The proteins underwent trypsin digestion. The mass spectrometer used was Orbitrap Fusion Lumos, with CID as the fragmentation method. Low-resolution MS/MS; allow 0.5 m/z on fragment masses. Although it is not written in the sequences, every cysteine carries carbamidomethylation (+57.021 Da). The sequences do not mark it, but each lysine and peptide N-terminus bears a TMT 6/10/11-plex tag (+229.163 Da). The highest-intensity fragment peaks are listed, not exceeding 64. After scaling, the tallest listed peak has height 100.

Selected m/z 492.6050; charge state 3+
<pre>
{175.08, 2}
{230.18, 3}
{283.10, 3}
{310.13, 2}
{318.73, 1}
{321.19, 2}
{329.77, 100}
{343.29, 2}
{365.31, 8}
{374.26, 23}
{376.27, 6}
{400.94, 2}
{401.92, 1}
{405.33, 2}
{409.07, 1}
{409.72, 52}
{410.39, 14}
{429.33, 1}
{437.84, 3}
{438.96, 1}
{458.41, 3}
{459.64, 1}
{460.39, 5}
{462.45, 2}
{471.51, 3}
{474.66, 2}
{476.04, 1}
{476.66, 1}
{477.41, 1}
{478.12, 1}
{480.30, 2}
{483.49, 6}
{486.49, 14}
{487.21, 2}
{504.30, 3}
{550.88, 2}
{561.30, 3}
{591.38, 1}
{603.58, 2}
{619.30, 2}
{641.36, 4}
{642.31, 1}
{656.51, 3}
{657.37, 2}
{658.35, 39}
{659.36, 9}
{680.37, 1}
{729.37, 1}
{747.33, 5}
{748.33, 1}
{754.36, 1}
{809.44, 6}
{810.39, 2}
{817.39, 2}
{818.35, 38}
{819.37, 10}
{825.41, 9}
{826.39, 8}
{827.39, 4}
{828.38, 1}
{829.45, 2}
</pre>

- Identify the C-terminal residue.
  Lysine, symbol K.

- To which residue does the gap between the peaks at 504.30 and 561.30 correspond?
  The match is glycine (G): gap 57.00, residue mass 57.02.

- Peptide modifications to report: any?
  Modifications to report: none.

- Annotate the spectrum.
  y1 (376.27), y2 (504.30), y3 (561.30), y4 (658.35), y4(2+) (329.77), b3 (619.30), b4 (747.33), b4(2+) (374.26), b5 (818.35), b5(2+) (409.72), b6(2+) (458.41), y4-17 (641.36), y5(2+) or b4-18(2+) (365.31), y4-17 isotope (642.31), y4 isotope (659.36), b4 isotope (748.33), b5 isotope (819.37)

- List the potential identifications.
  CTQQAPGQK (0.99)

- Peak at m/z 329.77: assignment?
  m/z 329.77 is y4(2+): the last 4 residues (PGQK), charge 2+.